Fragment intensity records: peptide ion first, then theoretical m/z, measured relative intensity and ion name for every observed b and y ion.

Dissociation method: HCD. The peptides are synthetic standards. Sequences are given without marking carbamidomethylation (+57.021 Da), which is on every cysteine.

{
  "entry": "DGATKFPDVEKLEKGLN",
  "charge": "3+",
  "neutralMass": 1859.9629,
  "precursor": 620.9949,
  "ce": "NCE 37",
  "masses": [133.061, 173.056, 244.093, 246.145, 303.166, 345.140, 401.245, 416.695, 431.261, 465.766, 473.235, 515.301, 560.304, 572.814, 620.304, 621.340, 673.388, 694.875, 717.357, 758.922, 779.909, 801.483, 808.420, 809.446, 832.384, 930.525, 931.452, 1029.594, 1060.495, 1144.621, 1241.674],
  "heights": [48.4, 100.0, 64.9, 6.1, 2.2, 41.3, 21.1, 1.7, 42.7, 2.9, 18.4, 10.7, 23.4, 5.7, 62.6, 50.2, 31.7, 19.3, 10.1, 3.4, 2.7, 30.2, 4.5, 3.1, 35.4, 11.7, 9.4, 4.9, 6.5, 7.0, 10.0],
  "assignment": ["y1", "b2", "b3", "y2", "y3", "b4", "y7^2", "b8^2", "y4", "y8^2", "b5", "y9^2", "y5", "y10^2", "b6", "y11^2", "y6", "y12^2", "b7", "y13^2", "b14^2", "y7", "b15^2", "y14^2", "b8", "y8", "b9", "y9", "b10", "y10", "y11"]
}

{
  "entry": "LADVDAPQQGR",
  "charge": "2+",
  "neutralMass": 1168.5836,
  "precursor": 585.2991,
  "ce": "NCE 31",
  "masses": [175.119, 185.128, 232.140, 300.155, 360.199, 399.224, 514.251, 585.310, 656.347, 682.341, 771.374, 870.443, 985.470, 1056.507],
  "heights": [15.5, 14.0, 4.3, 28.9, 2.7, 1.4, 4.7, 100.0, 24.6, 2.7, 39.3, 8.6, 18.7, 5.1],
  "assignment": ["y1", "b2", "y2", "b3", "y3", "b4", "b5", "y5", "y6", "b7", "y7", "y8", "y9", "y10"]
}

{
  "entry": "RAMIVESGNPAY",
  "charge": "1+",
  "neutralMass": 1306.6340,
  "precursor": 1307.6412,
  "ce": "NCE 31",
  "masses": [228.146, 350.171, 359.186, 464.214, 472.270, 571.338, 700.381, 787.413, 844.435, 958.477, 1055.530, 1126.567],
  "heights": [5.9, 32.2, 6.1, 5.0, 8.4, 7.2, 100.0, 13.8, 19.0, 60.8, 5.4, 30.1],
  "assignment": ["b2", "y3", "b3", "y4", "b4", "b5", "b6", "b7", "b8", "b9", "b10", "b11"]
}

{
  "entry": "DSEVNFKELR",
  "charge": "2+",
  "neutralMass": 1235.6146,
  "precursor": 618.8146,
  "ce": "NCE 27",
  "masses": [175.119, 203.066, 288.203, 332.109, 346.708, 403.730, 417.246, 431.177, 453.264, 517.785, 545.220, 545.341, 561.301, 692.289, 692.409, 806.452, 820.384, 905.520, 949.426, 1034.563, 1062.510],
  "heights": [12.3, 14.5, 51.9, 56.7, 1.6, 18.5, 20.8, 15.9, 47.2, 32.3, 5.7, 29.7, 61.8, 6.7, 35.0, 100.0, 1.2, 34.0, 19.8, 10.9, 4.2],
  "assignment": ["y1", "b2", "y2", "b3", "y5^2", "y6^2", "y3", "b4", "y7^2", "y8^2", "b5", "y4", "y9^2", "b6", "y5", "y6", "b7", "y7", "b8", "y8", "b9"]
}